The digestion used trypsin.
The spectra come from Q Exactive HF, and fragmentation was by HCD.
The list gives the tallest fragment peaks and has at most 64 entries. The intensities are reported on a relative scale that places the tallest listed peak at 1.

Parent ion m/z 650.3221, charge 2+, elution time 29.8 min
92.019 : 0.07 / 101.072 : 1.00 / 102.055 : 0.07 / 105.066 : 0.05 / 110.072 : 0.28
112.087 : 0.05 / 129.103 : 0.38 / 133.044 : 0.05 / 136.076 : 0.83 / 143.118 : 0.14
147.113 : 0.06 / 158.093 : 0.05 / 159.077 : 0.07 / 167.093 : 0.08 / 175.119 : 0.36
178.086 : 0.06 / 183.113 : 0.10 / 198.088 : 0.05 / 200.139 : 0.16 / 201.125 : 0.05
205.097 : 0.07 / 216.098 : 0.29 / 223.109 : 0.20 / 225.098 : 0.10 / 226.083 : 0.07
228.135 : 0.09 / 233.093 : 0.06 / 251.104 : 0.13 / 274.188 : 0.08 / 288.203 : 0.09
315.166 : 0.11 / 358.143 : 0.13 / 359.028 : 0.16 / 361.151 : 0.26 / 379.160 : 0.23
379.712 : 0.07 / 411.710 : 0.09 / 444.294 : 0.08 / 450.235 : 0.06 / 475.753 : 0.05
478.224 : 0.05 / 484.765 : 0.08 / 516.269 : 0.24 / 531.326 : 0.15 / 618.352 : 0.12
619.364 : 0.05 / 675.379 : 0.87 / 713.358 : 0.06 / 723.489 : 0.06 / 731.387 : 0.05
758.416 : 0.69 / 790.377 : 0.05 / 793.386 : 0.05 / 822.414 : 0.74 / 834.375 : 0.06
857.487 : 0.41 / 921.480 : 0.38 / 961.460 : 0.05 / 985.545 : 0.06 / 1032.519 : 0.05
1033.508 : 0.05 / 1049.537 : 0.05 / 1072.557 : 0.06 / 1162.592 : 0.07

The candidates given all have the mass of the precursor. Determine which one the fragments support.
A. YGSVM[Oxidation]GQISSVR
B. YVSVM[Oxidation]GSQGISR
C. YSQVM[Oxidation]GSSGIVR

It's C: YSQVM[Oxidation]GSSGIVR. Matched b and y ion counts: 2 for A, 1 for B and 13 for C.

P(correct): 0.99
Annotated peaks:
Imm-Q 101.072
Imm-R-NH3 112.087
Imm-Y 136.076
y1-NH3 158.093
y1 175.119
SQ-H2O internal 198.088
QV-CO internal 200.139
SQ internal 216.098
a2 223.109
QV internal 228.135
b2-H2O 233.093
b2 251.104
y2 274.188
SQV internal 315.166
b3-H2O 361.151
b3 379.160
y8-CH4SO++ 379.712
y8++ 411.710
y4 444.294
a4 450.235
b4 478.224
y10-H2O++ 516.269
y5 531.326
y6 618.352
y7 675.379
y8-CH4SO 758.416
y8 822.414
y9-CH4SO 857.487
y9 921.480
y10-CH4SO 985.545
y10-NH3 1032.519
y10 1049.537